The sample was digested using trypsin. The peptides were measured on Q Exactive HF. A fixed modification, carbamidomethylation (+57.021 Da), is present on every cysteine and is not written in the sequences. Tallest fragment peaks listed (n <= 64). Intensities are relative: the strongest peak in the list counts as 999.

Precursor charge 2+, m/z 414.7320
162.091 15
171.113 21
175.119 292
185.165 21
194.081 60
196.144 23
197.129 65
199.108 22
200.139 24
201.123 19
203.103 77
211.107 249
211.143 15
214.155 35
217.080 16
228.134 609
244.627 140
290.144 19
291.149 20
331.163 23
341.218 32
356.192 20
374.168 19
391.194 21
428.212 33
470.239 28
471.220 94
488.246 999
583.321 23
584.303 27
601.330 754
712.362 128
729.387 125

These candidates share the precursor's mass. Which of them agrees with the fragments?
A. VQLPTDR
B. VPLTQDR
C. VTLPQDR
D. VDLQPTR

Answer: A, VQLPTDR.

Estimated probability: 99%
Peak labels:
m/z 171.113: int PT-CO
m/z 175.119: y1
m/z 199.108: int PT
m/z 200.139: a2
m/z 211.107: b2-NH3
m/z 211.143: int LP
m/z 217.080: int TD
m/z 228.134: b2
m/z 244.627: y4^2
m/z 290.144: y2
m/z 341.218: b3
m/z 356.192: y6-H2O^2
m/z 374.168: y3-NH3
m/z 391.194: y3
m/z 470.239: y4-H2O
m/z 471.220: y4-NH3
m/z 488.246: y4
m/z 583.321: y5-H2O
m/z 584.303: y5-NH3
m/z 601.330: y5
m/z 712.362: y6-NH3
m/z 729.387: y6